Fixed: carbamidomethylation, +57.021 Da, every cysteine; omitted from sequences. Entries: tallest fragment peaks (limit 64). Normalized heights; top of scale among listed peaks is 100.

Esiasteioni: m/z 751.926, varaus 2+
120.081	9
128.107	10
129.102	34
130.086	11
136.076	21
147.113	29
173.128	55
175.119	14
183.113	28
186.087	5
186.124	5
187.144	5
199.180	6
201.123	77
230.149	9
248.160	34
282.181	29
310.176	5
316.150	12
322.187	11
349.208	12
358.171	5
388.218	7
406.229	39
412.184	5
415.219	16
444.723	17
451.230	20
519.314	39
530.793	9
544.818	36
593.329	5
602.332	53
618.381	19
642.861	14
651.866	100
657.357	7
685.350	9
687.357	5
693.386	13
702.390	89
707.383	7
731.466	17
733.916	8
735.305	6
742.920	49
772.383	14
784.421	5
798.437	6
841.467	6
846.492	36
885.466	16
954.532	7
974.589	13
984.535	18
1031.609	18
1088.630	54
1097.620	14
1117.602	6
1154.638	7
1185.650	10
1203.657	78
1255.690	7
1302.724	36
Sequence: VTVN[+0.9840]GGKDIVLGTTK (99%)
Molecular formula: C65H115N17O23
Matched intensity: 85%
Fragment ions: y1-H2O at 129.102; y1-NH3 at 130.086; y1 at 147.113; a2 at 173.128; b2-H2O at 183.113; int(GK) at 186.124; b2 at 201.123; y2-H2O at 230.149; y2 at 248.160; b3-H2O at 282.181; int(TVN[+0.9840]) at 316.150; y3 at 349.208; int(N[+0.9840]GGK) at 358.171; y4-H2O at 388.218; y4 at 406.229; b4 at 415.219; y5 at 519.314; y11 2+ at 544.818; y12-H2O 2+ at 593.329; y12 2+ at 602.332; y6 at 618.381; y13-H2O 2+ at 642.861; y13 2+ at 651.866; b7 at 657.357; y14-H2O 2+ at 693.386; y14 2+ at 702.390; y7 at 731.466; prec-H2O 2+ at 742.920; b8 at 772.383; y8 at 846.492; b9 at 885.466; y9 at 974.589; b10 at 984.535; y10 at 1031.609; y11 at 1088.630; b11 at 1097.620; b12 at 1154.638; y12-H2O at 1185.650; y12 at 1203.657; b13 at 1255.690; y13 at 1302.724

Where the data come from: The digestion used trypsin. The peptide ions were fragmented by HCD; the mass spectrometer was Orbitrap Exploris 480.